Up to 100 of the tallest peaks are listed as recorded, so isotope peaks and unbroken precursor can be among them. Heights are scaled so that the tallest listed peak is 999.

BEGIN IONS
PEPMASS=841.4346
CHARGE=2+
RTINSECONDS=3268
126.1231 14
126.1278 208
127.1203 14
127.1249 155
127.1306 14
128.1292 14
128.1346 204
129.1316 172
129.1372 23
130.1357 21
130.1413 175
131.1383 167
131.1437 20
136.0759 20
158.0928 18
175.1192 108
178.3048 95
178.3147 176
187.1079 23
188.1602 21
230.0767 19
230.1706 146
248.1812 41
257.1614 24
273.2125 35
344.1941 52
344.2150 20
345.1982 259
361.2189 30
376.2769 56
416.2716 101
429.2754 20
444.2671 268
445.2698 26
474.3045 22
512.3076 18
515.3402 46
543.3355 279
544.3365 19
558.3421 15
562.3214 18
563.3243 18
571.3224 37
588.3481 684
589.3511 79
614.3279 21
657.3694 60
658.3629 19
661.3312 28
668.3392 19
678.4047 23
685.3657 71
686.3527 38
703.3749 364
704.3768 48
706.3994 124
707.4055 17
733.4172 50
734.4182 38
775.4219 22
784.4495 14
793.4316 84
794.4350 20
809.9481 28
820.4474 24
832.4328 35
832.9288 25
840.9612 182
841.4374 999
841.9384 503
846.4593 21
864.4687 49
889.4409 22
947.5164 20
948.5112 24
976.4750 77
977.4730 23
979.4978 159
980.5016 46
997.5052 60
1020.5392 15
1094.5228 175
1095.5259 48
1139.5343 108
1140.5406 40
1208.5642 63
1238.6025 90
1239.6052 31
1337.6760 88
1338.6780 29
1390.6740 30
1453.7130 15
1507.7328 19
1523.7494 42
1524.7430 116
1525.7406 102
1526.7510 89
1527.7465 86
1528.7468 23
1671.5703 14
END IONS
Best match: (tmt)-DVVYSADN(deam)NLSVR, 99%
Mods: a TMT 6/10/11-plex tag on the N-terminus and deamidation on N8
Elemental formula: C69[13C]4H117N18[15N]O26
Error: +1.5 ppm
Intensity explained: 81%
Measured neutral mass: 1680.855 Da
Fragment assignments: 126.1231 -> reporter ion, 126.1278 -> reporter ion, 127.1203 -> reporter ion, 127.1249 -> reporter ion, 127.1306 -> reporter ion, 128.1292 -> reporter ion, 128.1346 -> reporter ion, 129.1316 -> reporter ion, 129.1372 -> reporter ion, 130.1357 -> reporter ion, 130.1413 -> reporter ion, 131.1383 -> reporter ion, 131.1437 -> reporter ion, 136.0759 -> imm. Y, 158.0928 -> y1-NH3, 175.1192 -> y1, 187.1079 -> internal SV, 230.0767 -> internal N(deam)N, 230.1706 -> tag ion, 257.1614 -> y2-NH3, 344.1941 -> y3-NH3, 345.1982 -> b1, 361.2189 -> y3, 416.2716 -> a2, 444.2671 -> b2, 445.2698 -> b2 M+1, 474.3045 -> y4, 515.3402 -> a3, 543.3355 -> b3, 544.3365 -> b3 M+1, 571.3224 -> y5-NH3, 588.3481 -> y5, 589.3511 -> y5 M+1, 678.4047 -> a4, 685.3657 -> y6-H2O, 686.3527 -> y6-NH3, 703.3749 -> y6, 704.3768 -> y6 M+1, 706.3994 -> b4, 707.4055 -> b4 M+1, 775.4219 -> b5-H2O, 793.4316 -> b5, 794.4350 -> b5 M+1, 832.4328 -> precursor-H2O++, 832.9288 -> precursor-H2O++ M+1, 841.4374 -> precursor++, 841.9384 -> precursor++ M+1, 846.4593 -> b6-H2O, 864.4687 -> b6, 889.4409 -> y8, 976.4750 -> y9, 977.4730 -> y9 M+1, 979.4978 -> b7, 980.5016 -> b7 M+1, 1094.5228 -> b8, 1095.5259 -> b8 M+1, 1139.5343 -> y10, 1140.5406 -> y10 M+1, 1208.5642 -> b9, 1238.6025 -> y11, 1239.6052 -> y11 M+1, 1337.6760 -> y12, 1338.6780 -> y12 M+1, 1390.6740 -> b11-H2O

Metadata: Organism(s): Arabidopsis thaliana. Conditions of this sample: strain: Col-4; material: seedlings; genotype: wild type; medium: half-strength Murashige and Skoog, 1% sucrose, agar; fraction: 5. The protein sample was treated with trypsin for digestion. Acquisition: HCD on Orbitrap Fusion Lumos.